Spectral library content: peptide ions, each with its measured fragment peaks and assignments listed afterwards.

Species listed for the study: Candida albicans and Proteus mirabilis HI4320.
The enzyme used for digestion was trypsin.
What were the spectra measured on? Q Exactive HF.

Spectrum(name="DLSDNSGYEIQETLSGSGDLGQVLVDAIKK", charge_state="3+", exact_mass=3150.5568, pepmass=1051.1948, mzs=[120.081, 129.102, 130.086, 136.076, 141.102, 143.119, 145.061, 147.114, 156.101, 159.091, 171.112, 183.113, 185.056, 187.143, 193.097, 201.123, 202.082, 203.066, 213.088, 213.160, 215.138, 221.093, 225.868, 226.119, 228.134, 229.118, 230.077, 242.150, 243.134, 257.195, 258.108, 275.207, 282.738, 286.142, 293.114, 298.104, 298.139, 299.172, 312.702, 316.152, 317.110, 329.186, 341.145, 350.134, 359.156, 369.140, 371.190, 388.292, 399.226, 404.146, 428.211, 430.194, 431.178, 454.229, 459.328, 482.224, 489.235, 553.259, 574.357, 673.419, 714.350, 786.512, 885.572, 1070.649, 1183.734, 1193.608, 1299.736, 1355.780, 1385.825, 1499.837, 1586.848, 1587.864, 2927.658], intensities=[65, 256, 46, 153, 60, 35, 35, 66, 63, 31, 32, 79, 28, 32, 54, 999, 75, 67, 48, 40, 48, 51, 29, 59, 46, 321, 40, 82, 36, 35, 81, 152, 28, 40, 57, 39, 43, 69, 30, 65, 125, 31, 82, 68, 51, 119, 38, 51, 59, 72, 45, 37, 38, 97, 128, 118, 31, 55, 193, 103, 35, 161, 80, 125, 80, 41, 36, 45, 42, 113, 100, 109, 43], ann=["", "y1-H2O", "y1-NH3", "immonium Y", "", "internal-LG-CO", "internal-SG", "y1", "", "", "internal-LG", "", "internal-SD-H2O", "internal-TL-CO", "internal-GY-CO", "a2", "internal-NS", "internal-SD", "", "internal-VL", "internal-TL", "internal-GY", "", "", "internal-QV", "b2", "internal-DN", "internal-IQ", "internal-EI", "y2-H2O", "internal-QE", "y2", "", "internal-GDL", "internal-YE", "", "b3-H2O", "internal-LGQ", "", "b3", "internal-SDN", "", "internal-QET-H2O", "internal-GYE", "internal-QET", "", "internal-EIQ", "y3", "internal-LVDA", "", "", "internal-LSDN", "b4", "", "y4", "", "", "", "y5", "y6", "", "y7", "y8", "y10", "y11", "", "", "y13", "", "y15", "y16", "y16 isotope", ""])
Match probability: 99%

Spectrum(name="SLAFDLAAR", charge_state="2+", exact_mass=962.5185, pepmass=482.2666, mzs=[120.081, 128.107, 129.102, 136.076, 141.655, 145.777, 155.082, 158.093, 169.133, 173.128, 175.119, 191.117, 201.123, 216.949, 229.128, 233.131, 263.103, 272.161, 300.160, 302.798, 317.195, 334.141, 341.194, 430.278, 447.220, 545.302, 624.385, 692.374, 763.412], intensities=[181, 65, 31, 68, 26, 28, 37, 51, 62, 999, 172, 53, 271, 57, 43, 89, 29, 39, 43, 31, 30, 102, 38, 281, 28, 191, 28, 137, 342], ann=["immonium F", "", "", "", "", "", "", "y1-NH3", "", "a2", "y1", "", "b2", "", "y2-NH3", "", "internal-FD", "b3", "", "", "y3", "internal-AFD", "", "y4", "", "y5", "", "y6", "y7"])
Match probability: 99%

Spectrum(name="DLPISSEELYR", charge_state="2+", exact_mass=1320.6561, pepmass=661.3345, mzs=[120.081, 129.066, 129.103, 130.067, 130.087, 136.076, 141.066, 141.102, 143.118, 147.113, 155.118, 157.133, 158.093, 159.076, 159.092, 169.133, 171.113, 173.129, 175.119, 181.061, 183.113, 183.149, 185.127, 185.165, 186.088, 187.071, 189.087, 197.129, 199.071, 201.123, 201.142, 211.144, 213.087, 213.160, 215.087, 215.139, 215.940, 227.067, 227.103, 228.135, 229.119, 233.093, 237.124, 240.095, 243.136, 245.077, 249.160, 257.132, 260.197, 274.188, 278.113, 280.163, 288.203, 298.175, 301.116, 302.098, 302.796, 321.155, 326.173, 341.107, 341.221, 342.106, 349.115, 357.250, 412.146, 416.261, 430.276, 433.157, 434.241, 451.268, 458.300, 529.344, 535.298, 557.362, 580.311, 630.391, 643.302, 648.380, 649.384, 656.430, 701.382, 709.355, 713.429, 715.411, 761.462, 762.473, 763.460, 796.382, 842.469, 843.492, 865.405, 883.417, 890.513, 891.508, 911.524, 912.529, 962.553, 996.501, 1076.555, 1093.550], intensities=[270, 86, 152, 45, 41, 309, 79, 58, 49, 120, 50, 90, 142, 95, 84, 57, 50, 39, 432, 53, 71, 889, 34, 62, 48, 122, 45, 60, 55, 541, 40, 205, 47, 34, 35, 63, 80, 78, 46, 98, 90, 44, 50, 41, 53, 45, 72, 48, 44, 80, 123, 42, 62, 73, 38, 127, 57, 45, 47, 147, 35, 52, 36, 94, 54, 59, 42, 47, 37, 75, 64, 37, 68, 36, 103, 89, 39, 117, 132, 38, 34, 42, 115, 48, 47, 172, 42, 135, 117, 53, 48, 999, 57, 110, 64, 132, 48, 237, 38, 261], ann=["", "", "", "", "", "immonium Y", "", "", "", "", "", "", "y1-NH3", "", "", "", "", "", "y1", "", "", "", "", "", "", "", "", "", "", "a2", "", "", "", "", "", "", "", "", "", "", "b2", "", "", "", "", "", "", "", "", "", "", "", "", "a3", "", "", "", "y2-NH3", "b3", "", "", "", "", "", "", "", "", "internal-SSEE", "y3-NH3", "y3", "", "", "", "", "y4", "", "", "", "", "", "", "y5", "", "", "", "", "", "y6", "", "", "y7-H2O", "y7", "", "", "", "", "", "y8", "", "y9"])
Match probability: 99%

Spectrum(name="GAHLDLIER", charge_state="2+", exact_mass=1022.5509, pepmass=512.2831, mzs=[120.081, 129.065, 129.102, 130.065, 130.086, 132.082, 133.043, 136.076, 136.086, 138.066, 140.451, 145.097, 147.112, 155.081, 157.134, 158.093, 159.077, 159.090, 159.114, 162.092, 170.060, 171.112, 173.092, 173.129, 175.089, 175.119, 178.134, 183.114, 183.149, 187.071, 187.108, 187.144, 197.128, 199.108, 201.123, 204.134, 209.103, 216.277, 217.097, 223.155, 226.119, 227.102, 228.064, 228.134, 229.118, 231.089, 234.123, 240.135, 243.135, 245.093, 248.114, 251.150, 253.073, 261.157, 262.116, 266.124, 267.124, 269.124, 281.071, 287.136, 289.162, 294.182, 302.824, 304.164, 314.138, 319.109, 342.202, 346.185, 348.165, 366.176, 372.196, 374.237, 400.221, 417.245, 437.210, 487.224, 494.224, 497.198, 519.266, 520.277, 530.329, 537.275, 551.221, 558.291, 600.311, 645.356, 664.301, 697.361, 758.442, 761.359, 897.435], intensities=[999, 79, 762, 140, 293, 51, 83, 252, 80, 79, 47, 74, 336, 131, 85, 176, 57, 120, 67, 125, 90, 74, 91, 145, 82, 901, 102, 75, 200, 69, 61, 172, 141, 117, 155, 75, 201, 138, 202, 430, 225, 104, 53, 49, 83, 76, 62, 69, 68, 62, 341, 371, 86, 151, 88, 546, 76, 104, 61, 156, 62, 79, 165, 76, 49, 68, 191, 73, 69, 92, 98, 87, 92, 104, 81, 148, 95, 105, 99, 102, 486, 75, 135, 81, 103, 669, 93, 318, 637, 79, 92], ann=["", "b2", "", "", "", "", "", "", "", "", "", "", "", "", "", "y1-NH3", "", "", "", "", "", "", "", "", "", "y1", "", "", "", "", "", "", "", "", "", "", "", "", "", "", "", "", "", "", "", "", "", "", "", "", "b3-H2O", "", "", "", "", "b3", "", "", "", "y2-NH3", "", "", "", "y2", "", "", "internal-LDL", "", "", "internal-HLD", "", "", "y3-NH3", "y3", "", "", "", "", "", "", "y4", "", "", "", "", "y5", "", "", "y6", "", ""])
Match probability: 99%

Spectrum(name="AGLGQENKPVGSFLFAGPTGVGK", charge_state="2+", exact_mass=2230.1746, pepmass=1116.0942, mzs=[120.081, 129.102, 130.086, 147.113, 169.061, 169.134, 171.113, 181.098, 186.087, 186.124, 197.129, 199.107, 204.134, 209.092, 226.119, 238.118, 242.150, 243.146, 254.150, 256.129, 258.109, 271.177, 273.155, 295.140, 298.104, 299.172, 303.203, 308.162, 313.152, 315.130, 316.198, 325.187, 327.203, 337.150, 341.183, 353.182, 354.180, 355.199, 356.194, 360.224, 366.175, 372.147, 372.193, 382.209, 383.195, 384.231, 394.208, 399.235, 405.214, 410.203, 412.152, 412.220, 427.228, 428.221, 429.172, 455.262, 461.270, 466.192, 468.213, 470.243, 482.228, 483.252, 485.235, 488.251, 511.251, 528.278, 538.264, 539.249, 540.238, 540.316, 556.272, 558.325, 597.335, 601.332, 615.345, 625.300, 636.264, 653.288, 670.327, 686.383, 730.396, 748.401, 749.405, 780.400, 781.394, 798.412, 819.443, 833.447, 876.470, 946.537, 947.529, 994.531, 1093.600, 1230.644, 1237.656, 1415.776, 1433.780, 1435.764, 1562.843, 1673.855], intensities=[162, 550, 74, 101, 58, 90, 113, 74, 221, 126, 60, 59, 505, 71, 153, 236, 162, 132, 135, 207, 77, 71, 53, 68, 59, 228, 191, 59, 97, 109, 141, 98, 171, 155, 79, 53, 80, 83, 80, 456, 59, 53, 53, 68, 54, 187, 74, 53, 63, 180, 59, 149, 139, 53, 70, 52, 99, 55, 68, 59, 53, 100, 60, 69, 106, 60, 60, 132, 63, 72, 183, 481, 87, 128, 999, 71, 66, 148, 122, 559, 60, 67, 67, 53, 100, 198, 58, 296, 81, 121, 116, 81, 76, 56, 160, 62, 464, 122, 53, 55], ann=["immonium F", "y1-H2O", "y1-NH3", "y1", "", "internal-PV-CO", "internal-GL", "internal-PT-H2O", "internal-GQ", "y2-H2O", "internal-PV", "internal-PT", "y2", "", "internal-AGP", "internal-GPT-H2O", "b3", "internal-NK", "internal-PVG", "internal-GPT", "internal-QE", "a4", "", "", "", "b4", "y3", "", "internal-GPTG", "internal-GQE", "", "", "", "", "internal-PVGS", "", "", "internal-PTGV", "internal-GLGQ", "y4", "", "", "", "", "", "", "", "a5", "internal-GSFL", "b5-NH3", "", "internal-PTGVG", "b5", "", "internal-GQEN", "", "y5", "", "", "", "", "", "", "internal-PVGSF", "", "a6", "b6-H2O", "b6-NH3", "", "y6-H2O", "b6", "y6", "y7-H2O", "internal-PVGSFL", "y7", "", "", "b7-NH3", "", "y8", "", "", "", "b8-H2O", "", "b8", "", "y9", "", "y10", "", "b10", "y11", "", "y13", "y15-H2O", "y15", "", "", "b17"])
Match probability: 99%